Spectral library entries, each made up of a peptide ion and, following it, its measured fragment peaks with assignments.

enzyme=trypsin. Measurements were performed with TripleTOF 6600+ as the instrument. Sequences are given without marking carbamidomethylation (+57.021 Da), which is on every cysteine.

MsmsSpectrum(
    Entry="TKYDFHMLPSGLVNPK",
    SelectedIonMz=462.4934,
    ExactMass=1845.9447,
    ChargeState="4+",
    mass=np.array([120.080, 147.070, 171.114, 174.084, 202.082, 207.028, 242.114, 244.166, 341.018, 341.175, 342.186, 358.209, 429.089, 445.120, 453.730, 457.277, 458.292, 488.283, 518.747, 519.257, 570.367, 575.345, 601.793, 627.384, 630.808, 648.431, 694.262, 695.837, 696.397, 714.403, 722.412, 723.400, 792.363, 792.368, 807.351, 819.431, 923.409, 1036.493, 1259.595, 1277.602]),
    ab=np.array([2, 3, 2, 3, 6, 2, 2, 8, 54, 4, 2, 6, 100, 63, 3, 20, 3, 3, 8, 4, 7, 8, 4, 7, 2, 3, 3, 3, 3, 3, 13, 3, 3, 3, 3, 2, 2, 4, 3, 8]),
    label=["imm F", "", "", "", "", "", "internal-PSG", "y2", "", "", "internal-MLP", "y3", "", "", "", "y4", "", "", "b8²⁺", "", "y5", "", "b10-H2O²⁺", "y6", "", "", "", "", "y7-H2O", "", "", "", "", "b6", "", "", "b7", "b8", "b11-H2O", "b11"]
)
Conf.: secure, 99%

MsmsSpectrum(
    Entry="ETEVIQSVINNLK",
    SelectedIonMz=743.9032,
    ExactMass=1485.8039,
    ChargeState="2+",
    mass=np.array([120.082, 130.086, 147.065, 187.147, 215.139, 281.051, 282.050, 283.056, 330.166, 342.128, 355.069, 360.134, 374.246, 395.166, 415.041, 429.090, 441.194, 442.218, 459.210, 488.285, 541.221, 544.305, 554.278, 572.295, 601.361, 628.894, 657.888, 700.433, 738.078, 751.355, 787.469, 823.436, 836.495, 898.498, 915.518, 923.453, 944.489, 1008.556, 1009.046, 1028.616]),
    ab=np.array([8, 8, 8, 33, 25, 13, 8, 8, 13, 8, 54, 38, 8, 8, 15, 29, 33, 8, 17, 21, 8, 8, 13, 24, 17, 8, 13, 33, 8, 13, 56, 15, 17, 33, 100, 13, 8, 21, 33, 83]),
    label=["", "y1-NH3", "", "", "", "", "", "", "internal-TEV", "b3-H2O", "", "b3", "y3", "", "", "", "b4-H2O", "", "b4", "y4", "", "", "b5-H2O", "b5", "y5", "", "", "y6", "", "", "y7", "", "", "y8-NH3", "y8", "", "", "", "", "y9"]
)
Conf.: probable, 90%

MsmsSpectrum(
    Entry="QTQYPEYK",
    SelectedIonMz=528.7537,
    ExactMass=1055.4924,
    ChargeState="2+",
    mass=np.array([136.075, 147.111, 212.104, 223.107, 230.111, 251.101, 284.122, 297.120, 310.173, 323.135, 341.144, 347.679, 362.130, 390.166, 415.165, 437.172, 439.220, 446.115, 458.236, 483.253, 504.211, 511.245, 536.270, 597.295, 600.225, 611.347, 678.323, 694.352, 695.353, 699.329, 729.320, 807.367, 810.364, 827.392, 876.380, 892.384, 894.390, 904.385, 928.441, 1038.490]),
    ab=np.array([40, 8, 5, 10, 8, 17, 6, 7, 23, 25, 33, 5, 6, 7, 6, 12, 7, 12, 39, 6, 10, 6, 92, 6, 6, 34, 23, 11, 13, 33, 11, 42, 13, 12, 6, 5, 20, 7, 8, 100]),
    label=["imm Y", "y1", "b2-H2O", "", "b2", "", "", "", "y2", "", "b3-NH3", "", "", "internal-YPE", "", "", "y3", "", "", "", "b4-NH3", "", "y4", "", "", "", "", "", "", "y5", "b6-H2O", "", "y6-NH3", "y6", "", "b7-H2O", "", "", "y7", ""]
)
Conf.: secure, 99%